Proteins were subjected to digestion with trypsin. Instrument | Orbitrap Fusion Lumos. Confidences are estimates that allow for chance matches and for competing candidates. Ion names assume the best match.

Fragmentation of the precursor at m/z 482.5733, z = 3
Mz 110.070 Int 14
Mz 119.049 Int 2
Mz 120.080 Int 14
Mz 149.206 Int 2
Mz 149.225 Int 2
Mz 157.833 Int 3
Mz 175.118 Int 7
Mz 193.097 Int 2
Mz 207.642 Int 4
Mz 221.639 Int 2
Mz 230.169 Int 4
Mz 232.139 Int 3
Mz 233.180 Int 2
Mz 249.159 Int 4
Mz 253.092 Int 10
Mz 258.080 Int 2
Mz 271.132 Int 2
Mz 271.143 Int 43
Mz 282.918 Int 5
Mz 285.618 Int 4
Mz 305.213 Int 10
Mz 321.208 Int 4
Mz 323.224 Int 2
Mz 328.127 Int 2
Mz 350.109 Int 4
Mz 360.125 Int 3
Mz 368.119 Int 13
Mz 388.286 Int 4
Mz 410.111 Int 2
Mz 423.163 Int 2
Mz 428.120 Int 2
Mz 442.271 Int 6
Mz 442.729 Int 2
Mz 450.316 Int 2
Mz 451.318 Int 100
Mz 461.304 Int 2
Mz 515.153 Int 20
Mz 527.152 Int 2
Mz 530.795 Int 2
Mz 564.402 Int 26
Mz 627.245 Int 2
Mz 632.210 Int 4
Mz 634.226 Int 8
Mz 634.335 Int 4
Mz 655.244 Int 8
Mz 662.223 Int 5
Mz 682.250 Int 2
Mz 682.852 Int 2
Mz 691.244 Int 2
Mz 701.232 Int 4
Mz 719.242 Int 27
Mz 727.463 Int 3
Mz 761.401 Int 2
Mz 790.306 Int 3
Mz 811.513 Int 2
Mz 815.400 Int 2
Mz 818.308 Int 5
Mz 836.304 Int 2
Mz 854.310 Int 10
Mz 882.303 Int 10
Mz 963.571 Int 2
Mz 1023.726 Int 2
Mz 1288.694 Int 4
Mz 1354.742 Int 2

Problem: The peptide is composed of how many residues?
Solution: Peptide length = 9 residues.

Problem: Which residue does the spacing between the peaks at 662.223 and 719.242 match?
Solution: gap=57.019; residue=glycine (G); residue mass=57.021

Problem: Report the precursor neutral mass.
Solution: 1444.698 Da, i.e. (m/z − 1.00728) × 3.

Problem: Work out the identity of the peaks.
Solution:
451.318 y1
564.402 y2
727.463 y3
253.092 b2
368.119 b3
515.153 b4
258.080 b4++
662.223 b5
719.242 b6
360.125 b6++
882.303 b7
350.109 b3-H2O
655.244 b6-CH4SO
701.232 b6-H2O
818.308 b7-CH4SO
634.226 a5
691.244 a6
854.310 a7
110.070 imm. H
120.080 imm. F
305.213 whole tag

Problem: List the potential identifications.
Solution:
- DHDM[Oxidation]FGYIK[TMTpro] [99%]

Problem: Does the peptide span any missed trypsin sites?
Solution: None.